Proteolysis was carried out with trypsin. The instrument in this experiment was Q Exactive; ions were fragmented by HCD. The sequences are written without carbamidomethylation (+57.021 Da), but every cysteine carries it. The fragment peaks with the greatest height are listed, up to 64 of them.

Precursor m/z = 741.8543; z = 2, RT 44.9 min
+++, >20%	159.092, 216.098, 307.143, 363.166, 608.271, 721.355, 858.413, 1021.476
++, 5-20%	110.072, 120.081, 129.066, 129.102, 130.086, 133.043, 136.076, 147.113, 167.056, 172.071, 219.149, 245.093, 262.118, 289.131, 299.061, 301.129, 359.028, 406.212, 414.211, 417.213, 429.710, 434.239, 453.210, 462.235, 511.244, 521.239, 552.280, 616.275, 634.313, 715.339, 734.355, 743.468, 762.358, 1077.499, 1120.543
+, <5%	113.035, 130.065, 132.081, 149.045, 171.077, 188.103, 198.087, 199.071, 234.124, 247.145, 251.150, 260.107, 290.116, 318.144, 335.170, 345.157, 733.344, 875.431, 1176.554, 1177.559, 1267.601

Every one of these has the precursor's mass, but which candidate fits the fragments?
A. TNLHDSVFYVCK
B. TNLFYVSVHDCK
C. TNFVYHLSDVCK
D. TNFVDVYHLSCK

The peptide is TNFVYHLSDVCK (C). Number of matched b and y ions: 8 for A, 6 for B, 17 for C and 11 for D.

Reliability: high
Peak assignments:
110.072 → H immonium
120.081 → F immonium
129.102 → y1-H2O
130.086 → y1-NH3
133.043 → C(cam) immonium
136.076 → Y immonium
147.113 → y1
188.103 → a2
198.087 → b2-H2O
199.071 → b2-NH3
216.098 → b2
219.149 → int FV-CO
234.124 → int NF-CO
247.145 → int FV
251.150 → int HL
260.107 → int VC
262.118 → int NF
289.131 → y2-H2O
290.116 → y2-NH3
301.129 → int YH
307.143 → y2
335.170 → a3
345.157 → b3-H2O
363.166 → b3
406.212 → y3
414.211 → int YHL
429.710 → y7++
434.239 → a4
453.210 → int HLSD
462.235 → b4
511.244 → y8++
521.239 → y4
608.271 → y5
634.313 → y10++
721.355 → y6
733.344 → prec-NH3++
762.358 → b6
858.413 → y7
1021.476 → y8
1077.499 → b9
1120.543 → y9